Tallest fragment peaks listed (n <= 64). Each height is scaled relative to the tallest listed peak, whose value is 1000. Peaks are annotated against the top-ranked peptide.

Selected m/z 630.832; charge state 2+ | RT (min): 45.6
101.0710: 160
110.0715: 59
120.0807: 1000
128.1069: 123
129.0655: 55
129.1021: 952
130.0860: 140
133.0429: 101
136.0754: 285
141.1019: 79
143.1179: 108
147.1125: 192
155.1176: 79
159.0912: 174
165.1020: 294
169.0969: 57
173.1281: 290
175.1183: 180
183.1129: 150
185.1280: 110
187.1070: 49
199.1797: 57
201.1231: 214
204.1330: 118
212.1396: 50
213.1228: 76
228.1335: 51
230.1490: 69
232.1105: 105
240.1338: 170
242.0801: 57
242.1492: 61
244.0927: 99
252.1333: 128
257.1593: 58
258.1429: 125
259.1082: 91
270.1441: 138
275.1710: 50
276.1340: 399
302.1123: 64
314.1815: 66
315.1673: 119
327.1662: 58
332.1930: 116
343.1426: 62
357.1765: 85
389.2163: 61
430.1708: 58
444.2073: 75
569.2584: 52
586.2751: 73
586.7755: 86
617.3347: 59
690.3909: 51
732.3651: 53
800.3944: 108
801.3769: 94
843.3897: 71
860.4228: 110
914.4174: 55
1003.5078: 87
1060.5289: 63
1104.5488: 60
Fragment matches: 147.11 = y1, 275.17 = y2, 732.37 = y5, 860.42 = y6, 201.12 = b2, 129.10 = y1-18, 130.09 = y1-17, 257.16 = y2-18, 258.14 = y2-17, 843.39 = y6-17, 183.11 = b2-18, 270.14 = b3-18, 173.13 = a2, 101.07 = Q immonium, 159.09 = W immonium
Sequence: VTSIQD[Carbamidomethyl]WVQK
Posterior probability: 50%
Alternative assignments: anything else (50%)
Observed mass: 1259.649 Da

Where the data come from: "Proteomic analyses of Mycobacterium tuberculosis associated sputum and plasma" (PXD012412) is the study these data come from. The study's record names Mycobacterium tuberculosis and Homo sapiens. Digested with trypsin. The instrument in this experiment was Q Exactive; ions were fragmented by HCD.